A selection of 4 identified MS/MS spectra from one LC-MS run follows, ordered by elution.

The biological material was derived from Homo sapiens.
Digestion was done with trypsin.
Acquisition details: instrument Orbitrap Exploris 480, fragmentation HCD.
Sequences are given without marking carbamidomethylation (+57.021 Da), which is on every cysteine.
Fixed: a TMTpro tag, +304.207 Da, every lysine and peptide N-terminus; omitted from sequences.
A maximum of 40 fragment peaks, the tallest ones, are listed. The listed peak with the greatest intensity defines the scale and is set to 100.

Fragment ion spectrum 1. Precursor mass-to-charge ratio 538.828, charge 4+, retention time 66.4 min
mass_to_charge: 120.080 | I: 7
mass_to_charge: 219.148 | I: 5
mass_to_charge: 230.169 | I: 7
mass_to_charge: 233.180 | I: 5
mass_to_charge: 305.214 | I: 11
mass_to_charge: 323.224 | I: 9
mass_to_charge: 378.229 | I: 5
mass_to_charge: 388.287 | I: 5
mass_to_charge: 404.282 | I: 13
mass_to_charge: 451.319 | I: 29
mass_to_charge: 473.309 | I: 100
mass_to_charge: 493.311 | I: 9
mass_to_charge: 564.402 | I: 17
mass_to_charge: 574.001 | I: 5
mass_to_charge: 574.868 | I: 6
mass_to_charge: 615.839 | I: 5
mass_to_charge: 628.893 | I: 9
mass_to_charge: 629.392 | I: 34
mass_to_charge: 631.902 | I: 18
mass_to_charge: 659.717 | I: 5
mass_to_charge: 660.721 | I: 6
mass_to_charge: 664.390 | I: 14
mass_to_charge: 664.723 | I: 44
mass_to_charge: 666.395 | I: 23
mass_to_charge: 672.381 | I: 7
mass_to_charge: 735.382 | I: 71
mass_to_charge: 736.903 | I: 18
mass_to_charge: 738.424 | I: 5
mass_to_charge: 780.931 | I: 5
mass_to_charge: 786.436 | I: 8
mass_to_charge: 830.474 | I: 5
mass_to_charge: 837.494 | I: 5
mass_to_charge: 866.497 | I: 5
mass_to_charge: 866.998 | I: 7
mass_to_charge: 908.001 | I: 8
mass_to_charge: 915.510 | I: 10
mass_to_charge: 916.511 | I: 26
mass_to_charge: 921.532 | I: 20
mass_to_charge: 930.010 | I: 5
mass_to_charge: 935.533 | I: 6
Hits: {"VSEDLRSRIEVLK": "90%"}
Molecular formula: C82[13C]14H168N22[15N]4O28
Ions assigned:
mass_to_charge: 120.080 | I: 7 | annotation: n/a
mass_to_charge: 219.148 | I: 5 | annotation: n/a
mass_to_charge: 230.169 | I: 7 | annotation: n/a
mass_to_charge: 233.180 | I: 5 | annotation: n/a
mass_to_charge: 305.214 | I: 11 | annotation: tag ion
mass_to_charge: 323.224 | I: 9 | annotation: n/a
mass_to_charge: 378.229 | I: 5 | annotation: n/a
mass_to_charge: 388.287 | I: 5 | annotation: n/a
mass_to_charge: 404.282 | I: 13 | annotation: b_1
mass_to_charge: 451.319 | I: 29 | annotation: y_1
mass_to_charge: 473.309 | I: 100 | annotation: y_9^3+
mass_to_charge: 493.311 | I: 9 | annotation: n/a
mass_to_charge: 564.402 | I: 17 | annotation: y_2
mass_to_charge: 574.001 | I: 5 | annotation: n/a
mass_to_charge: 574.868 | I: 6 | annotation: y_7^2+
mass_to_charge: 615.839 | I: 5 | annotation: b_8-17^2+
mass_to_charge: 628.893 | I: 9 | annotation: n/a
mass_to_charge: 629.392 | I: 34 | annotation: n/a
mass_to_charge: 631.902 | I: 18 | annotation: n/a
mass_to_charge: 659.717 | I: 5 | annotation: n/a
mass_to_charge: 660.721 | I: 6 | annotation: n/a
mass_to_charge: 664.390 | I: 14 | annotation: n/a
mass_to_charge: 664.723 | I: 44 | annotation: n/a
mass_to_charge: 666.395 | I: 23 | annotation: n/a
mass_to_charge: 672.381 | I: 7 | annotation: b_9-17^2+
mass_to_charge: 735.382 | I: 71 | annotation: b_4
mass_to_charge: 736.903 | I: 18 | annotation: b_10-17^2+
mass_to_charge: 738.424 | I: 5 | annotation: n/a
mass_to_charge: 780.931 | I: 5 | annotation: n/a
mass_to_charge: 786.436 | I: 8 | annotation: b_11-17^2+
mass_to_charge: 830.474 | I: 5 | annotation: n/a
mass_to_charge: 837.494 | I: 5 | annotation: n/a
mass_to_charge: 866.497 | I: 5 | annotation: y_12-17^2+
mass_to_charge: 866.998 | I: 7 | annotation: y_12-17^2+ M+1
mass_to_charge: 908.001 | I: 8 | annotation: n/a
mass_to_charge: 915.510 | I: 10 | annotation: n/a
mass_to_charge: 916.511 | I: 26 | annotation: n/a
mass_to_charge: 921.532 | I: 20 | annotation: n/a
mass_to_charge: 930.010 | I: 5 | annotation: n/a
mass_to_charge: 935.533 | I: 6 | annotation: n/a

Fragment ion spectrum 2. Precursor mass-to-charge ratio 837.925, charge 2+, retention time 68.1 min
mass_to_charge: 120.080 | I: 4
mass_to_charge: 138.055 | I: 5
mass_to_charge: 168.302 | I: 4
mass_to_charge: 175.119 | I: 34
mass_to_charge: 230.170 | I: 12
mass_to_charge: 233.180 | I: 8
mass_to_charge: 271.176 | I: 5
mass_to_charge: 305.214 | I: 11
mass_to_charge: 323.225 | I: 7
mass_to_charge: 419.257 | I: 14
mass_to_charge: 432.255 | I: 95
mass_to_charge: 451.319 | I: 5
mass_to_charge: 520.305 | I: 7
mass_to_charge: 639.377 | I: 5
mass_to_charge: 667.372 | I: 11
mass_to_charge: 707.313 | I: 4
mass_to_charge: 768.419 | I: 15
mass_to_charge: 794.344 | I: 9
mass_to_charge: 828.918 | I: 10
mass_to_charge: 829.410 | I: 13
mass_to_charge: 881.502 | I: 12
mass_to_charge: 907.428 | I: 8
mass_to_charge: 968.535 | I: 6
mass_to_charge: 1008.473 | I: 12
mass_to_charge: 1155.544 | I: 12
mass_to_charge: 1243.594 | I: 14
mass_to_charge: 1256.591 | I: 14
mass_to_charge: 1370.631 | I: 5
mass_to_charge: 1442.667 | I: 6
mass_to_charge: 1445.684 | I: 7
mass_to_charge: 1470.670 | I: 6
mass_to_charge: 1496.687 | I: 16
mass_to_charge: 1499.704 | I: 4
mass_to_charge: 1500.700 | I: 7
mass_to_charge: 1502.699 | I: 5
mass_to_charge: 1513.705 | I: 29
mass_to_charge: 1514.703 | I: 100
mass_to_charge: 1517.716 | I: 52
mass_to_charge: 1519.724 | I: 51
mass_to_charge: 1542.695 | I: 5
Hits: {"NTFTLSCDGSLR": "99%"}
Molecular formula: C64[13C]7H116N18[15N]2O24S
Ions assigned:
mass_to_charge: 120.080 | I: 4 | annotation: imm F
mass_to_charge: 138.055 | I: 5 | annotation: n/a
mass_to_charge: 168.302 | I: 4 | annotation: n/a
mass_to_charge: 175.119 | I: 34 | annotation: y_1
mass_to_charge: 230.170 | I: 12 | annotation: n/a
mass_to_charge: 233.180 | I: 8 | annotation: n/a
mass_to_charge: 271.176 | I: 5 | annotation: y_2-17
mass_to_charge: 305.214 | I: 11 | annotation: tag ion
mass_to_charge: 323.225 | I: 7 | annotation: n/a
mass_to_charge: 419.257 | I: 14 | annotation: b_1
mass_to_charge: 432.255 | I: 95 | annotation: y_4
mass_to_charge: 451.319 | I: 5 | annotation: n/a
mass_to_charge: 520.305 | I: 7 | annotation: b_2
mass_to_charge: 639.377 | I: 5 | annotation: a_3
mass_to_charge: 667.372 | I: 11 | annotation: b_3
mass_to_charge: 707.313 | I: 4 | annotation: y_6
mass_to_charge: 768.419 | I: 15 | annotation: b_4
mass_to_charge: 794.344 | I: 9 | annotation: y_7
mass_to_charge: 828.918 | I: 10 | annotation: p-18^2+
mass_to_charge: 829.410 | I: 13 | annotation: p-17^2+
mass_to_charge: 881.502 | I: 12 | annotation: b_5
mass_to_charge: 907.428 | I: 8 | annotation: y_8
mass_to_charge: 968.535 | I: 6 | annotation: b_6
mass_to_charge: 1008.473 | I: 12 | annotation: y_9
mass_to_charge: 1155.544 | I: 12 | annotation: y_10
mass_to_charge: 1243.594 | I: 14 | annotation: b_8
mass_to_charge: 1256.591 | I: 14 | annotation: y_11
mass_to_charge: 1370.631 | I: 5 | annotation: n/a
mass_to_charge: 1442.667 | I: 6 | annotation: n/a
mass_to_charge: 1445.684 | I: 7 | annotation: n/a
mass_to_charge: 1470.670 | I: 6 | annotation: n/a
mass_to_charge: 1496.687 | I: 16 | annotation: n/a
mass_to_charge: 1499.704 | I: 4 | annotation: n/a
mass_to_charge: 1500.700 | I: 7 | annotation: n/a
mass_to_charge: 1502.699 | I: 5 | annotation: n/a
mass_to_charge: 1513.705 | I: 29 | annotation: n/a
mass_to_charge: 1514.703 | I: 100 | annotation: n/a
mass_to_charge: 1517.716 | I: 52 | annotation: n/a
mass_to_charge: 1519.724 | I: 51 | annotation: n/a
mass_to_charge: 1542.695 | I: 5 | annotation: n/a

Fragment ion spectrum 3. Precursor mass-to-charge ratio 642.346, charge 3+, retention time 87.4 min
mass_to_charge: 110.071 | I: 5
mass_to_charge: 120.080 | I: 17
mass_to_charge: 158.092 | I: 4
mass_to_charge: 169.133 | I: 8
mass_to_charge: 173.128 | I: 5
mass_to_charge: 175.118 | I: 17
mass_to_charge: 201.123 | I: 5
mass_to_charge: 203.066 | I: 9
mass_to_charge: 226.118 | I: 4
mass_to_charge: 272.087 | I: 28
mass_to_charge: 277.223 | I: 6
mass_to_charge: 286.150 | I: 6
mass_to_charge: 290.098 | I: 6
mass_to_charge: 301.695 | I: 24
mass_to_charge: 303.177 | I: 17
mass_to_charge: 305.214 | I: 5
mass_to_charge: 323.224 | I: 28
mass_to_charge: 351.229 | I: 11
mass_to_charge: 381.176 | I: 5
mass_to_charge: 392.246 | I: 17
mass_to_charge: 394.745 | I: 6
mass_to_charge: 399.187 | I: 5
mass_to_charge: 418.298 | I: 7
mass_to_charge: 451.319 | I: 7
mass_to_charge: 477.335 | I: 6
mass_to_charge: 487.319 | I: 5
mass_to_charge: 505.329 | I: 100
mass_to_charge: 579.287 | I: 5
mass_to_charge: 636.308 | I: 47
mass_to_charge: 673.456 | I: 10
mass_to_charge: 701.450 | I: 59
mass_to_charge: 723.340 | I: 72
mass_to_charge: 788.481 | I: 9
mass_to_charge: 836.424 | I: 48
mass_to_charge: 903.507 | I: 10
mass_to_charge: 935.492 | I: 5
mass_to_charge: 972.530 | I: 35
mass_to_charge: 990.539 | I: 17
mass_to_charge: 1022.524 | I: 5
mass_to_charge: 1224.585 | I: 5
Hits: {"SLPVSDSVLSGFEQR": "99%"}
Molecular formula: C78[13C]7H138N20[15N]2O28
Ions assigned:
mass_to_charge: 110.071 | I: 5 | annotation: n/a
mass_to_charge: 120.080 | I: 17 | annotation: imm F
mass_to_charge: 158.092 | I: 4 | annotation: y_1-17
mass_to_charge: 169.133 | I: 8 | annotation: n/a
mass_to_charge: 173.128 | I: 5 | annotation: internal LS-28
mass_to_charge: 175.118 | I: 17 | annotation: y_1
mass_to_charge: 201.123 | I: 5 | annotation: internal LS
mass_to_charge: 203.066 | I: 9 | annotation: internal SD
mass_to_charge: 226.118 | I: 4 | annotation: n/a
mass_to_charge: 272.087 | I: 28 | annotation: internal SDS-18
mass_to_charge: 277.223 | I: 6 | annotation: n/a
mass_to_charge: 286.150 | I: 6 | annotation: y_2-17
mass_to_charge: 290.098 | I: 6 | annotation: internal SDS
mass_to_charge: 301.695 | I: 24 | annotation: n/a
mass_to_charge: 303.177 | I: 17 | annotation: y_2
mass_to_charge: 305.214 | I: 5 | annotation: tag ion
mass_to_charge: 323.224 | I: 28 | annotation: n/a
mass_to_charge: 351.229 | I: 11 | annotation: n/a
mass_to_charge: 381.176 | I: 5 | annotation: n/a
mass_to_charge: 392.246 | I: 17 | annotation: b_1
mass_to_charge: 394.745 | I: 6 | annotation: n/a
mass_to_charge: 399.187 | I: 5 | annotation: internal PVSD
mass_to_charge: 418.298 | I: 7 | annotation: n/a
mass_to_charge: 451.319 | I: 7 | annotation: n/a
mass_to_charge: 477.335 | I: 6 | annotation: a_2
mass_to_charge: 487.319 | I: 5 | annotation: b_2-18
mass_to_charge: 505.329 | I: 100 | annotation: b_2
mass_to_charge: 579.287 | I: 5 | annotation: y_4
mass_to_charge: 636.308 | I: 47 | annotation: y_5
mass_to_charge: 673.456 | I: 10 | annotation: a_4
mass_to_charge: 701.450 | I: 59 | annotation: b_4
mass_to_charge: 723.340 | I: 72 | annotation: y_6
mass_to_charge: 788.481 | I: 9 | annotation: b_5
mass_to_charge: 836.424 | I: 48 | annotation: y_7
mass_to_charge: 903.507 | I: 10 | annotation: b_6
mass_to_charge: 935.492 | I: 5 | annotation: y_8
mass_to_charge: 972.530 | I: 35 | annotation: b_7-18
mass_to_charge: 990.539 | I: 17 | annotation: b_7
mass_to_charge: 1022.524 | I: 5 | annotation: y_9
mass_to_charge: 1224.585 | I: 5 | annotation: y_11

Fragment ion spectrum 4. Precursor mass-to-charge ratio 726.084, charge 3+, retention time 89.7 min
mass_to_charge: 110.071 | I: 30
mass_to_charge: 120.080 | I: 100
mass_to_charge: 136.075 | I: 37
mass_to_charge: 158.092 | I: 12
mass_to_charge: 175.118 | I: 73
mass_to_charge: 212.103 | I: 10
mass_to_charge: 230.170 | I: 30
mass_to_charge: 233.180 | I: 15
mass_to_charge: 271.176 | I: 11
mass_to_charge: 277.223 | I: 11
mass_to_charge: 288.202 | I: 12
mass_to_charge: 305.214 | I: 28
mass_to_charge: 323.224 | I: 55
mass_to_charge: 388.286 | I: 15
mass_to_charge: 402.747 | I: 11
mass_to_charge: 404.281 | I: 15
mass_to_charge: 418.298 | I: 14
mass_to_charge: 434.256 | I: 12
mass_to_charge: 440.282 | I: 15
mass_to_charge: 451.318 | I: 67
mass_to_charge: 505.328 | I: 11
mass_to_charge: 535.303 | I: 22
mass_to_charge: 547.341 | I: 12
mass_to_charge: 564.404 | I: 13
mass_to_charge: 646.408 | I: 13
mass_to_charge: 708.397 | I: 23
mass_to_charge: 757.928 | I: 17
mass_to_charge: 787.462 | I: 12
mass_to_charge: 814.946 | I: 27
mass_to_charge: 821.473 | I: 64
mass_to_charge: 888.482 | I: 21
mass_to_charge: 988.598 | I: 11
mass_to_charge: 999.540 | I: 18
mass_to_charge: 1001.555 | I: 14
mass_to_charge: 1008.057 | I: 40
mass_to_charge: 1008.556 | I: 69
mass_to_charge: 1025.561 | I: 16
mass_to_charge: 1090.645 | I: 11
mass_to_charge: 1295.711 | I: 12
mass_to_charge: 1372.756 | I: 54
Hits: {"TELRPGETLNVNFLLR": "99%"}
Molecular formula: C91[13C]7H163N25[15N]2O28
Ions assigned:
mass_to_charge: 110.071 | I: 30 | annotation: n/a
mass_to_charge: 120.080 | I: 100 | annotation: imm F
mass_to_charge: 136.075 | I: 37 | annotation: n/a
mass_to_charge: 158.092 | I: 12 | annotation: y_1-17
mass_to_charge: 175.118 | I: 73 | annotation: y_1
mass_to_charge: 212.103 | I: 10 | annotation: n/a
mass_to_charge: 230.170 | I: 30 | annotation: n/a
mass_to_charge: 233.180 | I: 15 | annotation: n/a
mass_to_charge: 271.176 | I: 11 | annotation: y_2-17
mass_to_charge: 277.223 | I: 11 | annotation: n/a
mass_to_charge: 288.202 | I: 12 | annotation: y_2
mass_to_charge: 305.214 | I: 28 | annotation: tag ion
mass_to_charge: 323.224 | I: 55 | annotation: n/a
mass_to_charge: 388.286 | I: 15 | annotation: n/a
mass_to_charge: 402.747 | I: 11 | annotation: b_4^2+
mass_to_charge: 404.281 | I: 15 | annotation: n/a
mass_to_charge: 418.298 | I: 14 | annotation: n/a
mass_to_charge: 434.256 | I: 12 | annotation: n/a
mass_to_charge: 440.282 | I: 15 | annotation: n/a
mass_to_charge: 451.318 | I: 67 | annotation: n/a
mass_to_charge: 505.328 | I: 11 | annotation: n/a
mass_to_charge: 535.303 | I: 22 | annotation: b_2
mass_to_charge: 547.341 | I: 12 | annotation: n/a
mass_to_charge: 564.404 | I: 13 | annotation: n/a
mass_to_charge: 646.408 | I: 13 | annotation: n/a
mass_to_charge: 708.397 | I: 23 | annotation: b_10^2+
mass_to_charge: 757.928 | I: 17 | annotation: b_11^2+
mass_to_charge: 787.462 | I: 12 | annotation: b_4-17
mass_to_charge: 814.946 | I: 27 | annotation: b_12^2+
mass_to_charge: 821.473 | I: 64 | annotation: y_14^2+
mass_to_charge: 888.482 | I: 21 | annotation: b_13^2+
mass_to_charge: 988.598 | I: 11 | annotation: y_8
mass_to_charge: 999.540 | I: 18 | annotation: n/a
mass_to_charge: 1001.555 | I: 14 | annotation: n/a
mass_to_charge: 1008.057 | I: 40 | annotation: n/a
mass_to_charge: 1008.556 | I: 69 | annotation: n/a
mass_to_charge: 1025.561 | I: 16 | annotation: n/a
mass_to_charge: 1090.645 | I: 11 | annotation: n/a
mass_to_charge: 1295.711 | I: 12 | annotation: n/a
mass_to_charge: 1372.756 | I: 54 | annotation: y_12